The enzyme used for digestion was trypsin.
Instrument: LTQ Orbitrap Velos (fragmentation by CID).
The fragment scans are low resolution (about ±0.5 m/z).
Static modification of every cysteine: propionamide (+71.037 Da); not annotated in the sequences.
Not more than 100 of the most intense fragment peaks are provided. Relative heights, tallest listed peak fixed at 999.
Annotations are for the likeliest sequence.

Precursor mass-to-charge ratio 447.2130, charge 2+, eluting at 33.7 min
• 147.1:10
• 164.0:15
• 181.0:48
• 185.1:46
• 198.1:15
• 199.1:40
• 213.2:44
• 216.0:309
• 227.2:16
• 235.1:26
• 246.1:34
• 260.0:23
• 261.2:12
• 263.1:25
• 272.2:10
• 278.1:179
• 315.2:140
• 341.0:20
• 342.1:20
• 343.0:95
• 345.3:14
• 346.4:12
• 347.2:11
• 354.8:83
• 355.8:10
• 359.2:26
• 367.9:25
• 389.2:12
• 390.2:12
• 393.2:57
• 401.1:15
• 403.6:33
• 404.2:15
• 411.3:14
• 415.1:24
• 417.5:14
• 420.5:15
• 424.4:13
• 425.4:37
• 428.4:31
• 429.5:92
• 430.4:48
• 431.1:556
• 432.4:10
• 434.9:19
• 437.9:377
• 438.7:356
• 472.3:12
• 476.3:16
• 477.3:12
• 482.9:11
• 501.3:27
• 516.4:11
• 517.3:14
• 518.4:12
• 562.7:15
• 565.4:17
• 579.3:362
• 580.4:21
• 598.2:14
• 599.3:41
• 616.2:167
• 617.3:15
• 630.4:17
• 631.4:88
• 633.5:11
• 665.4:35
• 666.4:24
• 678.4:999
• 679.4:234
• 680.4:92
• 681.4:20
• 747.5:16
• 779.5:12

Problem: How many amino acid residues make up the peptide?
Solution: Residues: 7.

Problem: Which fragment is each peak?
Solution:
278.1 → y2 +MK
393.2 → y3 +D
579.3 → y4 +W
678.4 → y5 +V
216.0 → b2 +SQ
315.2 → b3 +V
501.3 → b4 +W
616.2 → b5 +D
260.0 → y2-H2O
199.1 → b2-NH3
599.3 → b5-NH3
437.9 → p-H2O 2+
580.4 → y4 13C
617.3 → b5 13C
679.4 → y5 13C

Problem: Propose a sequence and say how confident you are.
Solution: SQVWDMK
Confidence in the match: 0.99

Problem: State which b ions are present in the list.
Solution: b2, b3, b4 and b5.